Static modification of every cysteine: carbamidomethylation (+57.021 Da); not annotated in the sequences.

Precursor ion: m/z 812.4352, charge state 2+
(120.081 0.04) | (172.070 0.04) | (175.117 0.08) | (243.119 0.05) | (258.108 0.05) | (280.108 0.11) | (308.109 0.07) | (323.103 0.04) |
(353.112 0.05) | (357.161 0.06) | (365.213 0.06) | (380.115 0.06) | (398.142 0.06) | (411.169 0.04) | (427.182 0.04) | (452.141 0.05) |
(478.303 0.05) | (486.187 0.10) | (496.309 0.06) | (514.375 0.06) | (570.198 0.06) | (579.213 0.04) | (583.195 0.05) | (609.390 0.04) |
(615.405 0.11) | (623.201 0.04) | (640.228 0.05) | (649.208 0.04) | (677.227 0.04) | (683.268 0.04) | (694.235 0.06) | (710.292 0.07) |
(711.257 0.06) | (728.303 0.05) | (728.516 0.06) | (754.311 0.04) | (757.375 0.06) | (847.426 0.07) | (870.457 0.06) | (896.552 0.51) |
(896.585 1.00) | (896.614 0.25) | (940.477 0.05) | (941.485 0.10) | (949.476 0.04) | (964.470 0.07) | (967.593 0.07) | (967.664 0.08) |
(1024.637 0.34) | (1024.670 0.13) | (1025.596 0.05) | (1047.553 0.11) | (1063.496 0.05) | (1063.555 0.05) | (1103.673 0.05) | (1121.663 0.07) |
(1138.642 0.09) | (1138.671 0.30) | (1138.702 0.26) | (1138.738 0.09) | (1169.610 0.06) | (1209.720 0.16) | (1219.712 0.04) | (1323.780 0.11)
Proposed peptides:
1) GNENANGAPAITLLIR: 99%
PTMs: none; Calculated mass: 1622.8740 Da; Error: -11.2 ppm; Cleavages seen: 10 of 15; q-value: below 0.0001; Taxon: Homo sapiens; Neutral mass: 1622.856 Da; Order not shown by the fragments: G1-N2, G7-A8, P9-A10
Annotation: [(175.117, "y1"), (514.375, "y4"), (615.405, "y5"), (728.516, "y6"), (896.585, "y8"), (1024.637, "y10"), (1138.702, "y11"), (1209.720, "y12"), (1323.780, "y13"), (172.070, "b2"), (486.187, "b5"), (728.303, "b8"), (1121.663, "y11-NH3"), (583.195, "b6-NH3"), (640.228, "b7-NH3"), (710.292, "b8-H2O"), (711.257, "b8-NH3"), (496.309, "int(PAITL)"), (609.390, "int(PAITLL)")]

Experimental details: The sample under study is from Homo sapiens. Sample details: strain: 201B7 induced pluripotent stem cell line (passage 32); material: cell lysate tryptic digest. The sample was digested using trypsin. Measurements were performed with TripleTOF 5600 as the instrument.